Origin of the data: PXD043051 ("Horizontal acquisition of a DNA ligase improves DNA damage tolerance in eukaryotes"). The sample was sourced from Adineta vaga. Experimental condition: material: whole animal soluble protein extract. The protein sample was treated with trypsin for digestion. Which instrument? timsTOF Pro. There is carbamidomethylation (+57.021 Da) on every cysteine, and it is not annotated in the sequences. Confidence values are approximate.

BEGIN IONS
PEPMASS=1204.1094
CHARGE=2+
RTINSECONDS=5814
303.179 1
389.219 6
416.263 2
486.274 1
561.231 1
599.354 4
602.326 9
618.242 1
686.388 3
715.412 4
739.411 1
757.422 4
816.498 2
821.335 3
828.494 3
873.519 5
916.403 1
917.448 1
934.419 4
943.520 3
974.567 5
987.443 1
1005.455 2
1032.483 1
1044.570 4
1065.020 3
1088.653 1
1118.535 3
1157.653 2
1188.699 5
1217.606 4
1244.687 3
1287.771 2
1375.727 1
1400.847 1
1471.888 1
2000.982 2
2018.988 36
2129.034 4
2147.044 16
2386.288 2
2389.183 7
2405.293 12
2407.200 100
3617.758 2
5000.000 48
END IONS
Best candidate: FIQPLSACDMSLTDLLGELQR (confidence 0.99)
Modifications: only the fixed ones
Formula: C104H171N27O34S2
Calculated mass: 2406.1923 Da
Precursor error: +5.0 ppm
Cleavages seen: 17 of 20
Order taken from the database: F1-I2, G17-E18, Q20-R21
Identified fragments: 2407.20 [precursor] | 2018.99 [y18] | 2147.04 [y19] | 602.33 [y5] | 389.22 [b3] | 715.41 [y6] | 757.42 [b7] | 1044.57 [y9] | 2129.03 [y19-H2O] | 599.35 [b5] | 686.39 [b6] | 943.52 [y8] | 1244.69 [y11] | 1065.02 [y19-H2O++] | 828.49 [y7] | 1157.65 [y10] | 416.26 [y3] | 2000.98 [y18-H2O] | 917.45 [b8] | 486.27 [b4] | 739.41 [b7-H2O] | 1375.73 [y12] | 303.18 [y2] | 1032.48 [b9]